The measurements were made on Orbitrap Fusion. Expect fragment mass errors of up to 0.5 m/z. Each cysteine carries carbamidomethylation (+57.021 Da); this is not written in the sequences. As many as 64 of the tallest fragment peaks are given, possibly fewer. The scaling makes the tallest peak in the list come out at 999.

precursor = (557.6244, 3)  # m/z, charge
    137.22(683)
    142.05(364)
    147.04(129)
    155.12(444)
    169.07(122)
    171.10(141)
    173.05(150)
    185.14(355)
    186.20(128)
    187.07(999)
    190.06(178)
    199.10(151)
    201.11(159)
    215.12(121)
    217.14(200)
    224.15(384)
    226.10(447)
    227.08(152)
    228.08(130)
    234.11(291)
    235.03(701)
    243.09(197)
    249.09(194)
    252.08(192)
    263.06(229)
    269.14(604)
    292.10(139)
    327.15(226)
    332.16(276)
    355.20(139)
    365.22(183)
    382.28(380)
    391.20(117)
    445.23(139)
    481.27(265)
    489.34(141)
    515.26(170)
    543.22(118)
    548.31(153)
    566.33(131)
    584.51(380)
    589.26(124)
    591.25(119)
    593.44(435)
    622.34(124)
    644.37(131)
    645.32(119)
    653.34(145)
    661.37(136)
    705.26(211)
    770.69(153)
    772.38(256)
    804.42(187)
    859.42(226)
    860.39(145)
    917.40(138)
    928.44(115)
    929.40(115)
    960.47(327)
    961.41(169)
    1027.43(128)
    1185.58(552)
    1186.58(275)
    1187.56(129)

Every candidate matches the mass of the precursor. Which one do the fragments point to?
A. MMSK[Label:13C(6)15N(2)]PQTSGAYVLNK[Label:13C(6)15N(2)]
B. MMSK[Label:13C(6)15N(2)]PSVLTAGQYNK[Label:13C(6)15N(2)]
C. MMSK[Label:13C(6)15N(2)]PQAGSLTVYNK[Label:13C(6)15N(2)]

The peptide is MMSK[Label:13C(6)15N(2)]PQTSGAYVLNK[Label:13C(6)15N(2)] (A).

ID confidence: 99%
What each peak is:
y1 155.12
a2 235.03
y2-NH3 252.08
b2 263.06
y2 269.14
b5^2 292.10
b3-H2O 332.16
y3-NH3 365.22
y3 382.28
y4 481.27
y11^2 593.44
y5 644.37
y12^2 661.37
y14^2 770.69
y7 772.38
y8 859.42
y8+i 860.39
y9 960.47
y9+i 961.41
b10 1027.43
y11 1185.58
y11+i 1186.58